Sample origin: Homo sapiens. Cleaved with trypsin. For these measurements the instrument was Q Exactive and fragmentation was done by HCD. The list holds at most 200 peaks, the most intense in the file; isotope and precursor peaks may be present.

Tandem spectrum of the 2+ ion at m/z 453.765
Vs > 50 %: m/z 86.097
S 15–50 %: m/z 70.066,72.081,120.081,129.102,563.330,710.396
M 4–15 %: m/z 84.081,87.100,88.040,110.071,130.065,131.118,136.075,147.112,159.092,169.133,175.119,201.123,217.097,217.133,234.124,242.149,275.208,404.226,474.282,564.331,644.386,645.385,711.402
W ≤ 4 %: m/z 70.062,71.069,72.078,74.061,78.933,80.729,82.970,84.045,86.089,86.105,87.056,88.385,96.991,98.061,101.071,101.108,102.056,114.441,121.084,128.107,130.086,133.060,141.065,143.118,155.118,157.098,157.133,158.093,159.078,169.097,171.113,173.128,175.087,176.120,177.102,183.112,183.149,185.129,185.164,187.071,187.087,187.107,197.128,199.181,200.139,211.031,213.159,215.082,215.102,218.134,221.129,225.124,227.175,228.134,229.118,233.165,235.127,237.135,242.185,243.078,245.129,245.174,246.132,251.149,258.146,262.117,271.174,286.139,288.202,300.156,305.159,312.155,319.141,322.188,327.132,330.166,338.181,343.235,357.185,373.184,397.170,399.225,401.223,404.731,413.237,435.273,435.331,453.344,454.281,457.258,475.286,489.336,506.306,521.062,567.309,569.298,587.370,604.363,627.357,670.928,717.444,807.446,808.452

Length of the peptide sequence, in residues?
The peptide has 8 residues.

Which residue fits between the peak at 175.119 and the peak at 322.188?
Delta = 147.069; match: phenylalanine (F) (residue mass 147.068).

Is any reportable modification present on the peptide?
The answer is no.

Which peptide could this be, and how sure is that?
VPFGALFR - 0.99

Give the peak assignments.
imm(P) at 70.066; imm(P) isotope at 71.069; imm(V) at 72.081; imm(L/I) at 86.097; imm(L/I) isotope at 87.100; imm(F) at 120.081; imm(F) isotope at 121.084; internal AL-CO at 157.133; y(1)-NH3 at 158.093; a(2) at 169.133; y(1) at 175.119; y(1) isotope at 176.120; internal AL at 185.129; b(2) at 197.128; internal PF-CO at 217.133; internal PF-CO isotope at 218.134; internal GAL at 242.149; internal PF at 245.129; y(2)-NH3 at 305.159; y(2) at 322.188; internal PFGA at 373.184; b(4) at 401.223; y(7)++ at 404.226; y(7)++ isotope at 404.731; y(3) at 435.273; y(4) at 506.306; y(5) at 563.330; y(5) isotope at 564.331; y(6) at 710.396; y(6) isotope at 711.402; y(7) at 807.446; y(7) isotope at 808.452

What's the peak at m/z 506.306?
At m/z 506.306 the ion is y(4), which denotes the last 4 residues (ALFR), charge 1+.

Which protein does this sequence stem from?
Peroxiredoxin-like 2C (PRXL2C, Q7RTV5), residues 47 to 54.